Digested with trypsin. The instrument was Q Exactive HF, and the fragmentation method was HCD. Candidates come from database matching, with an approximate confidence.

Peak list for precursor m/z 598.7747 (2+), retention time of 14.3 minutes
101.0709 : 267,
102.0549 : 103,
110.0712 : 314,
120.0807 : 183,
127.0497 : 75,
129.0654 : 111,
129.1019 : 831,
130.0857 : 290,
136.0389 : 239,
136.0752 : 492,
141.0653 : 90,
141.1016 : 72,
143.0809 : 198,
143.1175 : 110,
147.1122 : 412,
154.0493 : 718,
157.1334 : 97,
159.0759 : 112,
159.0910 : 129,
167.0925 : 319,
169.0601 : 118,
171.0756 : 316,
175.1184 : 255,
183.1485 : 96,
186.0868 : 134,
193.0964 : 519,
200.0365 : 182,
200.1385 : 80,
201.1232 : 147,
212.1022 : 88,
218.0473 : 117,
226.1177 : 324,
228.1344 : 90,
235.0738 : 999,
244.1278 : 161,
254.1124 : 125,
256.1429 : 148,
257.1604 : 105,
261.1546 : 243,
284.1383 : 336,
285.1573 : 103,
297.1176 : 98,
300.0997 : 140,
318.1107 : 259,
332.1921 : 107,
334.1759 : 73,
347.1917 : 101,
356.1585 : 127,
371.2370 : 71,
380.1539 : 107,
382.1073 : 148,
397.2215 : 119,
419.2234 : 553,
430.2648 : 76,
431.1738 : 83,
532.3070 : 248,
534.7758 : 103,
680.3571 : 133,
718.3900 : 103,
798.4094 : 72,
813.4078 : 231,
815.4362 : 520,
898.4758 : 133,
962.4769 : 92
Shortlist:
- SM[Oxidation]M[Oxidation]PWISANK, very strong, 99%
Formula: C51H81N13O16S2 | Calculated monoisotopic mass: 1195.5366 Da | Intensity explained: 43% | Bond coverage: 8 of 9 | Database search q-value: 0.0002 | Measured neutral mass: 1195.535 Da | Order taken from the database: S1-M2
Peak labels:
mz,ion
235.07,b2
129.10,y1-H2O
419.22,y4
815.44,y7
147.11,y1
171.08,b2-CH4SO
130.09,y1-NH3
318.11,b3-CH4SO
532.31,y5
261.15,y2
244.13,y2-NH3
382.11,b3
898.48,y8-CH4SO
159.09,W immonium
397.22,internal-PWI
332.19,y3
718.39,y6
962.48,y8
431.17,internal-M[Oxidation]PW
798.41,y7-NH3